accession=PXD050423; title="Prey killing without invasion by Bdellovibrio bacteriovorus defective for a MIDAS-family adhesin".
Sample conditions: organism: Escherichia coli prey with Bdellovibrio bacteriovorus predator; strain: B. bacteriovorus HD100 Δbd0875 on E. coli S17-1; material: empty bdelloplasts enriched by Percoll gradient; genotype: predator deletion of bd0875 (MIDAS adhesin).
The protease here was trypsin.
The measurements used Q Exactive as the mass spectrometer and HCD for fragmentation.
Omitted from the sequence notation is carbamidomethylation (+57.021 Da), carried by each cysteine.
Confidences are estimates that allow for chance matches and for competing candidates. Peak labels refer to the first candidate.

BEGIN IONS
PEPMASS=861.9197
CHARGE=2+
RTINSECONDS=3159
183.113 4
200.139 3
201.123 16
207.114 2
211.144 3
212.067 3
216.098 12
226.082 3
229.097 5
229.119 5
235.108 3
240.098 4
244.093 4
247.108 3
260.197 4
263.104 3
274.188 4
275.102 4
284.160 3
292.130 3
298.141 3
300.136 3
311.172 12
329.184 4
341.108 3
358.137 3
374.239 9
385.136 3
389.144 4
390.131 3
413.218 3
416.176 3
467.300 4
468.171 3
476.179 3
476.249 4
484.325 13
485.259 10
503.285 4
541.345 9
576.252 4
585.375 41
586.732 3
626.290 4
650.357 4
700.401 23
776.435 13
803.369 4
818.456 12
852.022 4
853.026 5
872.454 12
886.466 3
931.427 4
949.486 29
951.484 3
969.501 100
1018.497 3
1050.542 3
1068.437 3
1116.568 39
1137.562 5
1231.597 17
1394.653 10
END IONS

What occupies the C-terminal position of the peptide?
Arginine, R.

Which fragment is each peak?
969.501	y9
585.375	y5
1116.568	y10
700.401	y6
1231.597	y11
201.123	b2
484.325	y4
216.098	int SQ
872.454	y8
311.172	b3-H2O
1394.653	y12
485.259	y9^2
183.113	b2-H2O
274.188	y2
329.184	b3
467.300	y4-NH3
476.249	y9-H2O^2
211.144	int PI
292.130	int QY
385.136	int PGDD
951.484	y9-H2O
235.108	int DF-CO
263.104	int DF

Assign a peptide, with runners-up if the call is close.
LSQYDFPGDDTPIVR
Probability correct: 99%

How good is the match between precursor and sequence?
The mass error is -0.7 ppm, as the calculated m/z is 861.9203.